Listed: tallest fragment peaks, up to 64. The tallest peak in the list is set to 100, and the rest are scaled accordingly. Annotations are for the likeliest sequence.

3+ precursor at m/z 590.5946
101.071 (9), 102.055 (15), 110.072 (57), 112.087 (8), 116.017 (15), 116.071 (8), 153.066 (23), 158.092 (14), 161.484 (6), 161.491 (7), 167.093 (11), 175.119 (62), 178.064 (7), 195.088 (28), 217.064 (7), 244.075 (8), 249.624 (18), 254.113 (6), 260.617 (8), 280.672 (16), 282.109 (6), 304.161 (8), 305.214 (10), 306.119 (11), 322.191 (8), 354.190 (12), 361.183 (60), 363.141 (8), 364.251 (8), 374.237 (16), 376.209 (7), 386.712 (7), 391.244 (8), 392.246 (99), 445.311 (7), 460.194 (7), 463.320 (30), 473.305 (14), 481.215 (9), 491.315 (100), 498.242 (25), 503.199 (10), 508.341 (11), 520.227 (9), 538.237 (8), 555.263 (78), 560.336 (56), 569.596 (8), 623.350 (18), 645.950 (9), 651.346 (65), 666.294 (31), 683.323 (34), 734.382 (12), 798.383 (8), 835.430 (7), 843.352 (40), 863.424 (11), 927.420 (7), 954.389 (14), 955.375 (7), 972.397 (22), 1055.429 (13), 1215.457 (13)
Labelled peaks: 175.119 [y1] | 304.161 [y2] | 361.183 [y3] | 498.242 [y4] | 249.624 [y4^2] | 555.263 [y5] | 683.323 [y6] | 843.352 [y7] | 972.397 [y8] | 392.246 [b1] | 491.315 [b2] | 651.346 [b3] | 798.383 [b4] | 927.420 [b5] | 158.092 [y1-NH3] | 481.215 [y4-NH3] | 538.237 [y5-NH3] | 666.294 [y6-NH3] | 954.389 [y8-H2O] | 955.375 [y8-NH3] | 1055.429 [y9-CH4SO] | 1215.457 [y10-CH4SO] | 473.305 [b2-H2O] | 734.382 [b4-CH4SO] | 863.424 [b5-CH4SO] | 364.251 [a1] | 463.320 [a2] | 623.350 [a3] | 167.093 [internal-GH-CO] | 195.088 [internal-GH] | 101.071 [imm. Q] | 102.055 [imm. E] | 110.072 [imm. H] | 112.087 [imm. R-NH3] | 305.214 [cleaved tag]
Matches: {"[TMTpro]-SVC[Carbamidomethyl]M[Oxidation]EC[Carbamidomethyl]QGHGER": "99%"}
Mods: a TMTpro tag on the N-terminus, carbamidomethylation on C3, oxidation on M4 and carbamidomethylation on C6 | Molecular formula: C62[13C]7H113N21[15N]2O25S3 | Theoretical neutral mass: 1768.7616 Da | Precursor error: +0.2 ppm | Intensity explained: 75% | Cleavages seen: 11 of 11 | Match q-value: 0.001 | Protein's organism: Homo sapiens | Specificity: one end was not made by the enzyme

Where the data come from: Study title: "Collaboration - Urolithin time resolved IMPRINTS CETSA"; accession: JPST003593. Organism(s): Homo sapiens. For digestion, trypsin was used. Fragment spectra were generated by HCD and measured on Q Exactive.